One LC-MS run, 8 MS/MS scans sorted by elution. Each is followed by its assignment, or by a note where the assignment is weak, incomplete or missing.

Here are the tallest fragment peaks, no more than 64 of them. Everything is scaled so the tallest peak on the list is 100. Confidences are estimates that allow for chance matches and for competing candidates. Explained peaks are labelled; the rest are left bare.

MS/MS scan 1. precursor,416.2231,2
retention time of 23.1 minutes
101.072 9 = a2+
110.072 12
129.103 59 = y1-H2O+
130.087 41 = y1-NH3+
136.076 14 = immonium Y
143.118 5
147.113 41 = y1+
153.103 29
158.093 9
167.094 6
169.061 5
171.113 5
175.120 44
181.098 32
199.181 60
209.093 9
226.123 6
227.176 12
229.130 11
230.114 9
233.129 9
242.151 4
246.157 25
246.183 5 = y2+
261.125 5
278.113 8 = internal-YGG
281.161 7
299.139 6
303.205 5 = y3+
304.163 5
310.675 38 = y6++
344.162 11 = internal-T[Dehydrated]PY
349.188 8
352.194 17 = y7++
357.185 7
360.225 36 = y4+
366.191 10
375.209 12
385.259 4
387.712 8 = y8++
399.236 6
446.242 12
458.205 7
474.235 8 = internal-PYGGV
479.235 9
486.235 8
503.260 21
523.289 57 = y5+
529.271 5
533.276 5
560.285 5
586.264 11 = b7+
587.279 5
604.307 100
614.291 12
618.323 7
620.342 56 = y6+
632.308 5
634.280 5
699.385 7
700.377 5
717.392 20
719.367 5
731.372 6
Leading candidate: GAT[Dehydrated]PYGGVK
Confidence in the match: 90%
Monoisotopic mass: 830.4287 Da; Precursor mass error: +3.6 ppm; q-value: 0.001; Neutral mass: 830.432 Da

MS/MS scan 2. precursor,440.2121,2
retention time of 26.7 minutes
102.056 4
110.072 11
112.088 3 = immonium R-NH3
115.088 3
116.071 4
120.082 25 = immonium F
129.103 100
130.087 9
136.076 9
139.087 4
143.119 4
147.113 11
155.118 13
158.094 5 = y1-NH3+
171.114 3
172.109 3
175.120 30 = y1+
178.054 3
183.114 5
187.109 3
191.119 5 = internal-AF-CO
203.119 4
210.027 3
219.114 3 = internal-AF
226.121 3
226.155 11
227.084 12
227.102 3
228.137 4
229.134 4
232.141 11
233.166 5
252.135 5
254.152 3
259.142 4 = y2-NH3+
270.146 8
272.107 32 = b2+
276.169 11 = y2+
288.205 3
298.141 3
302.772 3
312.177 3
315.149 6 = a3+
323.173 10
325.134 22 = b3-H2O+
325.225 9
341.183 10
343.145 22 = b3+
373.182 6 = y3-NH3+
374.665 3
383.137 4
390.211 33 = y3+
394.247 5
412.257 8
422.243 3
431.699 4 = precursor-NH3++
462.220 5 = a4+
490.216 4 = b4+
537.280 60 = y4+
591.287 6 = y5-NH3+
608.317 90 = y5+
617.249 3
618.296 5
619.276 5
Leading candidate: C[Pyro-carbamidomethyl]KAFNTR
Confidence in the match: 75%
Neutral mass: 878.410 Da

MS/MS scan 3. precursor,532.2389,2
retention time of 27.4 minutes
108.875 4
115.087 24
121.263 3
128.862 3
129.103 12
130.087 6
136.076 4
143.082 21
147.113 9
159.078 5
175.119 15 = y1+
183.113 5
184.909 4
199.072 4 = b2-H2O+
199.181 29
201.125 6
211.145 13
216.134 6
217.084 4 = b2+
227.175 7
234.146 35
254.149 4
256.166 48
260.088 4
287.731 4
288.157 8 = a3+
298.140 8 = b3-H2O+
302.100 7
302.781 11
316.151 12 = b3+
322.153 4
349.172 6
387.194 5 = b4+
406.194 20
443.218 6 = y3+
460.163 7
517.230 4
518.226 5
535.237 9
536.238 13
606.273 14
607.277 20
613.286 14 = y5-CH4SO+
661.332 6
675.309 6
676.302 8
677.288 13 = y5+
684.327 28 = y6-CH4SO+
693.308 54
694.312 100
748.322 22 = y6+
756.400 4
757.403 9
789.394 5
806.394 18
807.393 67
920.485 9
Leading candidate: [Formyl]-STVASM[Oxidation]MHR
Confidence in the match: 35%
Neutral mass: 1062.463 Da

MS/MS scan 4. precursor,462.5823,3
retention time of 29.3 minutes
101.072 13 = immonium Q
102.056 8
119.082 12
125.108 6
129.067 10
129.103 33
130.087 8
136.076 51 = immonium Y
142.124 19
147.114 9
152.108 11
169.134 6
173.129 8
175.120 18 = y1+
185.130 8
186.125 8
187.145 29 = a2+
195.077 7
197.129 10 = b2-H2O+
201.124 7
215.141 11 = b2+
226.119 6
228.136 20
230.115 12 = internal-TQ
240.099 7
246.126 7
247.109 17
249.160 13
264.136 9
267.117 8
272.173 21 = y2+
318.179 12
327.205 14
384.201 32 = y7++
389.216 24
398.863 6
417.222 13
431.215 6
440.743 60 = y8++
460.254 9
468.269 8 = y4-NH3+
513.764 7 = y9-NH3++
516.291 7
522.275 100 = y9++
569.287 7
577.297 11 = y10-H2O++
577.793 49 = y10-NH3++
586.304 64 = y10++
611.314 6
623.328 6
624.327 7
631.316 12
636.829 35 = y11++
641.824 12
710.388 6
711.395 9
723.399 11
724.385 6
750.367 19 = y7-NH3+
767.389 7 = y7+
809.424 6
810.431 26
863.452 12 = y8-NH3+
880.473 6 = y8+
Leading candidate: LTQYID[Dehydrated]GQGRPR
Confidence in the match: 85%
Monoisotopic mass: 1384.7211 Da; Precursor mass error: +2.8 ppm; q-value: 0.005; Neutral mass: 1384.725 Da

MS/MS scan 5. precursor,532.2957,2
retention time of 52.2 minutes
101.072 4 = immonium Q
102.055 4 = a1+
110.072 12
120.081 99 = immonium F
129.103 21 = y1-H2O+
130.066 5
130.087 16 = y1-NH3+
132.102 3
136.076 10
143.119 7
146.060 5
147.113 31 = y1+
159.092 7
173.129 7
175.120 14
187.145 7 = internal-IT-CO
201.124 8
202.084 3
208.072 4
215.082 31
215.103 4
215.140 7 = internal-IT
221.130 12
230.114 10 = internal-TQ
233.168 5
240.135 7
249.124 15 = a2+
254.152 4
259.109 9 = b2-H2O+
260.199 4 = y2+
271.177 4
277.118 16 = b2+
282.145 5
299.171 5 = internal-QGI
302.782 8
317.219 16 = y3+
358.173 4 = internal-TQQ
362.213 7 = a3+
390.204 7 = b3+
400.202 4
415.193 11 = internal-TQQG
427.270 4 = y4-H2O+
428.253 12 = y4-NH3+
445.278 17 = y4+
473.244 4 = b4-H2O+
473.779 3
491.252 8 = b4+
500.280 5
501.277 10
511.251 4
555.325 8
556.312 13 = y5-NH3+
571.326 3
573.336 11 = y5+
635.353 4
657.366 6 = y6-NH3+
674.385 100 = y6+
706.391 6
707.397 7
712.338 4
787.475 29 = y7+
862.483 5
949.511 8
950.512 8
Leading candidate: [Formyl]-TFITQQGIK
Confidence in the match: 90%
Monoisotopic mass: 1062.5710 Da; Precursor mass error: +5.5 ppm; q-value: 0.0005; Protein match: AP-2 complex subunit mu (Ap2m1, P84091); Position in protein: 131-139; Species: Mus musculus; Neutral mass: 1062.577 Da

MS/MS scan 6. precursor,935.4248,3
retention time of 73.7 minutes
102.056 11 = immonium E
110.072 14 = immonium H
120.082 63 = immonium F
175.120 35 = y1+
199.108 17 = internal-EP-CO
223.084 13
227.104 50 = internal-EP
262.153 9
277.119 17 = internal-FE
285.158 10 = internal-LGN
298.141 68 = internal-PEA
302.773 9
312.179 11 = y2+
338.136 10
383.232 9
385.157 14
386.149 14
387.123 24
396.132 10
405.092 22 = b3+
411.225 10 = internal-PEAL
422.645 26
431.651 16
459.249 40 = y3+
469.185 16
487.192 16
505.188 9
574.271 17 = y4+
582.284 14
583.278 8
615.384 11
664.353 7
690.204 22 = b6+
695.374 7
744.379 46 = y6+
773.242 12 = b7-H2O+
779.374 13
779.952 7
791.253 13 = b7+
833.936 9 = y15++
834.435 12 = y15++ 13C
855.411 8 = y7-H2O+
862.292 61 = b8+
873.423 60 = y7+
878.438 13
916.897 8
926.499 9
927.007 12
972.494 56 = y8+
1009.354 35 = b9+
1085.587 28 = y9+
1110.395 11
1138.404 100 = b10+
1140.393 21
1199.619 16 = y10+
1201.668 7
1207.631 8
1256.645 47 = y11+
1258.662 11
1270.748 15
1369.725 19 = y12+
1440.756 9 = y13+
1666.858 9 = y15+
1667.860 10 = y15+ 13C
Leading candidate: M[Oxidation]C[Carbamidomethyl]D[Dehydrated]PGMTAFEPEALGNLVEGLDFHR
Confidence in the match: 85%
Monoisotopic mass: 2803.2404 Da; Precursor mass error: +4.3 ppm; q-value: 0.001; Neutral mass: 2803.253 Da

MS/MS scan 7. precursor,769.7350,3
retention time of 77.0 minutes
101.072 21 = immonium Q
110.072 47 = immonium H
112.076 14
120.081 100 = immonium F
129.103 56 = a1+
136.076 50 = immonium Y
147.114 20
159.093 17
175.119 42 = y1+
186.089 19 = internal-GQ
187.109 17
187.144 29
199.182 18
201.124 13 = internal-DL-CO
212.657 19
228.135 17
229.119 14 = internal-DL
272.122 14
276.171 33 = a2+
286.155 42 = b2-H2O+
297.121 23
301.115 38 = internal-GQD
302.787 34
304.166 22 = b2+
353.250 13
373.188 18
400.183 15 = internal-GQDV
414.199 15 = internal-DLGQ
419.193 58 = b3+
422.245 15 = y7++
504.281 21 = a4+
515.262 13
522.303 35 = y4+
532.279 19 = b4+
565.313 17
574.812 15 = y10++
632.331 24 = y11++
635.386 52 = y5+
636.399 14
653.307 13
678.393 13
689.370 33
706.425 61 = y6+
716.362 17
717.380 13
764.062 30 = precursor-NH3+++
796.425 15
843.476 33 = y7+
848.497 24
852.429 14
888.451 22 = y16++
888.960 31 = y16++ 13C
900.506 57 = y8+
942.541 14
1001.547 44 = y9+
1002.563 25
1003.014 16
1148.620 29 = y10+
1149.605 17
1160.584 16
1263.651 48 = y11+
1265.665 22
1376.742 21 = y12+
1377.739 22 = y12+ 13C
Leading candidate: [Formyl]-KFDLGQDVIDFTGHALALYR
Confidence in the match: 65%
Could also be: K[Formyl]FDLGQDVIDFTGHALALYR, 20%
Neutral mass: 2306.183 Da

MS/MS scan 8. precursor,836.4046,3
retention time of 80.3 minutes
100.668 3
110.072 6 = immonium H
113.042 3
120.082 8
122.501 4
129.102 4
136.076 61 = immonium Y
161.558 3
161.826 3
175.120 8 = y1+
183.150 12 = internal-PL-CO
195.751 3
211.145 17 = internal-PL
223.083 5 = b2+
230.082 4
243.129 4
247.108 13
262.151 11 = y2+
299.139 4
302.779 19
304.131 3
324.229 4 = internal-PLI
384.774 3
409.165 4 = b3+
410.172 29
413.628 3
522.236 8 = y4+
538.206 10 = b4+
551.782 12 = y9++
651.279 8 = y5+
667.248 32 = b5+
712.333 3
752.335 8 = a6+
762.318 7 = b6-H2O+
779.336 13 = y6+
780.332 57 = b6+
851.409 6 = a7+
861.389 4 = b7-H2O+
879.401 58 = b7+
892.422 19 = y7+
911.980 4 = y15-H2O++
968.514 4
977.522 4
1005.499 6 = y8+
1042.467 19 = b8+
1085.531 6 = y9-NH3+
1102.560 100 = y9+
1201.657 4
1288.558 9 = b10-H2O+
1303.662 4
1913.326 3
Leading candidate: [Formyl]-HGWEELVYYTVPLIQEMESR
Confidence in the match: 85%
Monoisotopic mass: 2506.1839 Da; Precursor mass error: +3.2 ppm; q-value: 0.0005; Neutral mass: 2506.192 Da

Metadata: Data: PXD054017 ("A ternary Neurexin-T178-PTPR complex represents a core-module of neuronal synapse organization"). The study's record names Mus musculus and Rattus norvegicus. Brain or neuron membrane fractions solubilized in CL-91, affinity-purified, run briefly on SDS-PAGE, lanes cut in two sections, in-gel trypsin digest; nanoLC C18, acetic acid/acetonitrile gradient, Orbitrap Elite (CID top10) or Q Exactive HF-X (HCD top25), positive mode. enzyme=trypsin. Fragmentation: HCD.